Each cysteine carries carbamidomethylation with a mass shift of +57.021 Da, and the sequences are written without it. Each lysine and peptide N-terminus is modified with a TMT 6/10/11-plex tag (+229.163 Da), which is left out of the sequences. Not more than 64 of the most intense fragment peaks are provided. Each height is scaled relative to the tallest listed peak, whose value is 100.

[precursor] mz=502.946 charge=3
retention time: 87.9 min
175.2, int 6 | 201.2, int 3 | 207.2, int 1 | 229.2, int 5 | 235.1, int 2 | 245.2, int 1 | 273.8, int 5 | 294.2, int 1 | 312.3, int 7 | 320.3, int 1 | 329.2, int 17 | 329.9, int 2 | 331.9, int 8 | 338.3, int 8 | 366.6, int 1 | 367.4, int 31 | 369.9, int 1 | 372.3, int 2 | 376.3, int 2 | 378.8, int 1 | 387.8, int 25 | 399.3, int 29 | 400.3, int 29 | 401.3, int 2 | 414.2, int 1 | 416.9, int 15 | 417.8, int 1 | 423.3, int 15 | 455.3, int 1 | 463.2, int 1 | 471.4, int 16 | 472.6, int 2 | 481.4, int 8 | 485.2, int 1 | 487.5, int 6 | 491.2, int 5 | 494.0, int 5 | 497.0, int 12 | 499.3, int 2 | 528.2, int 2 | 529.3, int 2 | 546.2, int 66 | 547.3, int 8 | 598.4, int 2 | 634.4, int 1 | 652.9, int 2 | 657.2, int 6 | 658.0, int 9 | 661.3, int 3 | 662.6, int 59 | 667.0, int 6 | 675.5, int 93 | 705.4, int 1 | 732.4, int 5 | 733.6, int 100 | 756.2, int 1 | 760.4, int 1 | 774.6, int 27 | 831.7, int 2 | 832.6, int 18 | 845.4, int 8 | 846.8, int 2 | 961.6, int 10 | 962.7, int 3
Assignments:
y1 175.2
y2 312.3
y3 399.3
y4 546.2
y4²⁺ 273.8
y5 675.5
y5²⁺ 338.3
y6 774.6
y6²⁺ 387.8
y7 845.4
y7²⁺ 423.3
b4 662.6
b5 733.6
b5²⁺ 367.4
b6 832.6
b6²⁺ 416.9
b7 961.6
b10²⁺ 667.0
y5-H2O²⁺ 329.2
b10-H2O²⁺ 658.0
a2 372.3
a3 471.4
precursor-H2O³⁺ 497.0
y4 iso1 547.3
b7 iso1 962.7
Best candidate: GLVYAVEFSHR
Probability: 99%
PTMs: only the fixed ones | Formula: C67[13C]4H108N17[15N]O18 | Theoretical neutral mass: 1505.8194 Da | Bonds covered: 7 of 10 | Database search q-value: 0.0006 | Observed mass: 1505.816 Da | Residues whose order the peaks leave open: G1-Y4

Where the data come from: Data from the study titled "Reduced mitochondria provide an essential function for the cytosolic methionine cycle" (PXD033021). The sample under study is from Paratrimastix pyriformis. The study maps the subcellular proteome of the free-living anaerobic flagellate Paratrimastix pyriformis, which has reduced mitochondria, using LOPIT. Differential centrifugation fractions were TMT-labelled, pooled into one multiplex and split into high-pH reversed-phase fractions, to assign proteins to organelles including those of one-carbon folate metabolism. Sample conditions: material: cells; tmt channels: differential centrifugation subcellular fractions (LOPIT). The digest was prepared with trypsin. These are CID spectra acquired on Orbitrap Fusion. Expect fragment mass errors of up to 0.5 m/z.